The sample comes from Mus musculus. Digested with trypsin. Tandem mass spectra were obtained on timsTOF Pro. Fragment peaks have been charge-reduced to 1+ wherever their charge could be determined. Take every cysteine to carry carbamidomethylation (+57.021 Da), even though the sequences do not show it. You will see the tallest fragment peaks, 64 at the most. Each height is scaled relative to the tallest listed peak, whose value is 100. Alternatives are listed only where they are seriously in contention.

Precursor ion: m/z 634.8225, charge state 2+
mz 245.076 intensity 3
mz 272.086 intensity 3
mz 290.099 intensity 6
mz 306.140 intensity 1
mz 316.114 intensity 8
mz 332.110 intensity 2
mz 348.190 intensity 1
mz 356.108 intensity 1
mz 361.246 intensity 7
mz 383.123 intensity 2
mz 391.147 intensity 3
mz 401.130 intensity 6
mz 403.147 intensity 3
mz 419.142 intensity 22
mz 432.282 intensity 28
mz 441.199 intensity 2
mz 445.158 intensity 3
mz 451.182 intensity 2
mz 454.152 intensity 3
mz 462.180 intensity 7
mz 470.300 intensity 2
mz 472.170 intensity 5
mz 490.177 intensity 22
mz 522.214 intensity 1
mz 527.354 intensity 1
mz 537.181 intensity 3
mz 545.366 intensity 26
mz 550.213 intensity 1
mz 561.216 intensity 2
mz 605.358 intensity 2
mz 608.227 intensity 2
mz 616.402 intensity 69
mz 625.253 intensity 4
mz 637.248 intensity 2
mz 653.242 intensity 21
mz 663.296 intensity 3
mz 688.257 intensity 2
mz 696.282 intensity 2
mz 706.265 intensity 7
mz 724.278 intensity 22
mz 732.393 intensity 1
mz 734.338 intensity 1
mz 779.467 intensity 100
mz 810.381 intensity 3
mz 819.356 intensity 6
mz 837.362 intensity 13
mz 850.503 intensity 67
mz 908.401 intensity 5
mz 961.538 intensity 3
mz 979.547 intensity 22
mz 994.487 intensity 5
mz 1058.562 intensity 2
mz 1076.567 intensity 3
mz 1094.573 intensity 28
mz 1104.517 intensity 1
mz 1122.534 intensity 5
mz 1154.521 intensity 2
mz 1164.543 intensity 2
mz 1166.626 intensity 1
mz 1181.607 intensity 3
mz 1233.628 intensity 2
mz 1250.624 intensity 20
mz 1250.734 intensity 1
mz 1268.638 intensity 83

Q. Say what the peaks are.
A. 361.246 is y2 +K(hib)K, 432.282 is y3 +A, 545.366 is y4 +I, 616.402 is y5 +A, 779.467 is y6 +Y, 850.503 is y7 +A, 979.547 is y8 +E, 1094.573 is y9 +D, 1181.607 is y10 +S, 290.099 is b3 +SSD, 419.142 is b4 +E, 490.177 is b5 +A, 653.242 is b6 +Y, 724.278 is b7 +A, 837.362 is b8 +I, 908.401 is b9 +A, 1122.534 is b10 +K(hib), 527.354 is y4-18, 961.538 is y8-18, 1076.567 is y9-18, 272.086 is b3-18, 401.130 is b4-18, 472.170 is b5-18, 706.265 is b7-18, 819.356 is b8-18, 1104.517 is b10-18, 391.147 is a4, 462.180 is a5, 696.282 is a7, 1268.638 is precursor, 245.076 is int. DE, 316.114 is int. DEA, 332.110 is int. SDE, 348.190 is int. YAI, 403.147 is int. SDEA, 470.300 is int. AIAK(hib)

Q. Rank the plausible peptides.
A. SSDEAYAIAK(hib)K - good, 90%

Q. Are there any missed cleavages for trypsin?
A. Missed cleavages: none.